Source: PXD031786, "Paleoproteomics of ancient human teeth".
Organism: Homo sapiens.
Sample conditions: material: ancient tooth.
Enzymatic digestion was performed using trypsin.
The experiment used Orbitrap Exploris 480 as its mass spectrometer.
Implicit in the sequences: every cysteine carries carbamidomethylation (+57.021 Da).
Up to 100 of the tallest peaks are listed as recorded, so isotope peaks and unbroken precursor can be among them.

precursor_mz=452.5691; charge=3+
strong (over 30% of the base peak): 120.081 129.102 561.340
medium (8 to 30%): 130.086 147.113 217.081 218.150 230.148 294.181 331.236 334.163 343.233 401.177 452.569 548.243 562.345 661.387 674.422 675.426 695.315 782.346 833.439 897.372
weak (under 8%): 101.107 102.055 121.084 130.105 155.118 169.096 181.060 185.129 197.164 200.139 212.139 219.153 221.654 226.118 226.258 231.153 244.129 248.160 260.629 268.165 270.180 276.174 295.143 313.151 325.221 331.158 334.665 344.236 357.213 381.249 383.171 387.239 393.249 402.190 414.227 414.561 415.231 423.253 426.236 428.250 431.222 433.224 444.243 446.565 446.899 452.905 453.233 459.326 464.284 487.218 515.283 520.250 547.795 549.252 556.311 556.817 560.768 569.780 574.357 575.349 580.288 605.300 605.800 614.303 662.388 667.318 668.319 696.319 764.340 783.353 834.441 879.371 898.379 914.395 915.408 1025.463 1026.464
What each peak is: 101.11 immonium K, 102.06 immonium E, 120.08 immonium F, 121.08 immonium F 13C, 129.10 y1-H2O, 130.09 y1-NH3, 130.11 y1-H2O 13C, 147.11 y1, 185.13 internal IA, 200.14 y2-H2O, 217.08 a2, 218.15 y2, 219.15 y2 13C, 221.65 y4-NH3 2+, 244.13 internal DK, 295.14 internal FF, 313.15 internal SDK-H2O, 331.16 internal SDK, 331.24 y3, 357.21 internal DKI, 383.17 b3-H2O, 401.18 b3, 414.23 y10 3+, 414.56 y10 3+ 13C, 428.25 internal DKIA, 444.24 internal SDKI, 446.57 prec-H2O 3+, 446.90 prec-NH3 3+, 452.57 prec 3+, 452.91 prec 3+ 13C, 459.33 y4, 520.25 a4, 548.24 b4, 556.31 y9 2+, 556.82 y9 2+ 13C, 560.77 b9-H2O 2+, 569.78 b9 2+, 574.36 y5, 580.29 internal ERFF, 605.30 b10 2+, 605.80 b10 2+ 13C, 661.39 y6, 662.39 y6 13C, 667.32 a5, 668.32 a5 13C, 695.32 b5, 696.32 b5 13C, 764.34 b6-H2O, 782.35 b6, 783.35 b6 13C, 879.37 b7-H2O, 897.37 b7, 898.38 b7 13C, 1025.46 b8, 1026.46 b8 13C
Suggested sequence: DERFFSDKIAK
Chance of being right: 99%
Also possible: nothing close
Elemental formula: C61H94N16O19 | Precursor mass error: -1.9 ppm | Explained intensity: 65% | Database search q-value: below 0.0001 | Protein: Kappa-casein (CSN3, P02668) | Position in protein: 35-45
Probably mixed in: TKIPAVFK (2+), giving 230.15 b2, 294.18 y2, 343.23 b3, 393.25 y3, 464.28 y4, 561.34 y5, 674.42 y6